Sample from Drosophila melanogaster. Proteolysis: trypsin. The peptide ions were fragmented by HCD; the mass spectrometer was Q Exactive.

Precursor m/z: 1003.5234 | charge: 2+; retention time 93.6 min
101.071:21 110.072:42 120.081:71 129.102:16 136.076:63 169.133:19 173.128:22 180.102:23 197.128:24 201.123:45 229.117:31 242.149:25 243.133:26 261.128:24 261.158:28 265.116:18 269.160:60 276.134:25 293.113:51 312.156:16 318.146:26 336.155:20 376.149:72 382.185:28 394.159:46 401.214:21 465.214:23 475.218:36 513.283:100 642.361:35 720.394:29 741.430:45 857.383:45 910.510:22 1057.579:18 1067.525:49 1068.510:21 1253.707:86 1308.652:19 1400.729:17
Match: DLIEQVGAIPLPFYGMDK
How sure: toss-up
Peak labels: [(857.38, "y7"), (1067.53, "y9"), (1308.65, "y12"), (229.12, "b2"), (129.10, "y1-H2O"), (376.15, "y3-NH3"), (201.12, "a2"), (242.15, "internal GAI"), (465.21, "internal PFYG"), (101.07, "imm Q"), (120.08, "imm F"), (136.08, "imm Y")]